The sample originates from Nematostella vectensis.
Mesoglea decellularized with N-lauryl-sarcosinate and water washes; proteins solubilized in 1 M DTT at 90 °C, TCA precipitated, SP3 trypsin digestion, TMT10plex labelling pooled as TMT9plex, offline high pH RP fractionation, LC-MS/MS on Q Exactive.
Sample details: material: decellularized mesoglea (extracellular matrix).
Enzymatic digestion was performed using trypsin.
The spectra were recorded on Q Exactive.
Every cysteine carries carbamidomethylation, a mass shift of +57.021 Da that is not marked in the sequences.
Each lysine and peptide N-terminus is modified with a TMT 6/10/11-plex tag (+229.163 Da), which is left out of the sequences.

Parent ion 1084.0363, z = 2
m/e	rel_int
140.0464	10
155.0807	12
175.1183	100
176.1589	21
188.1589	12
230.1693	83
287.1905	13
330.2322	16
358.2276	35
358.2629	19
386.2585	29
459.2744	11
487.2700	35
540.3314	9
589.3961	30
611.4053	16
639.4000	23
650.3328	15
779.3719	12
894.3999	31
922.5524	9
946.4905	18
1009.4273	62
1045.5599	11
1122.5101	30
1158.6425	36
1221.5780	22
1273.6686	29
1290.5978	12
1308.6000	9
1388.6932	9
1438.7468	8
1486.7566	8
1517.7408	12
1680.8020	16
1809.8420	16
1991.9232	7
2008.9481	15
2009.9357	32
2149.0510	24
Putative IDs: {"QEYEDDIVSLQNTIDR": "secure"}
Modified residues: only the fixed ones
Theoretical neutral mass: 2166.0643 Da
Bond coverage: 10 of 15
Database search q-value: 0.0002
Source protein: Uncharacterized protein (NEMVEDRAFT_v1g239554, A7RNB9)
Position in protein: 59-74
Species: Nematostella vectensis
Observed mass: 2166.058 Da
Stretches of unproven order: L10-D15
Interpreted peaks: 175.12 y1+, 230.17 tag ion, 1009.43 b6+, 1158.64 y10+, 487.27 b2+, 358.23 b1+, 894.40 b5+, 1122.51 b7+, 1273.67 y11+, 1221.58 b8+, 946.49 y8+, 1809.84 y15+, 1680.80 y14+, 330.23 a1+, 650.33 b3+, 1517.74 y13+, 1290.60 b9-H2O+, 779.37 b4+, 1045.56 y9+, 459.27 a2+, 1388.69 y12+, 1308.60 b9+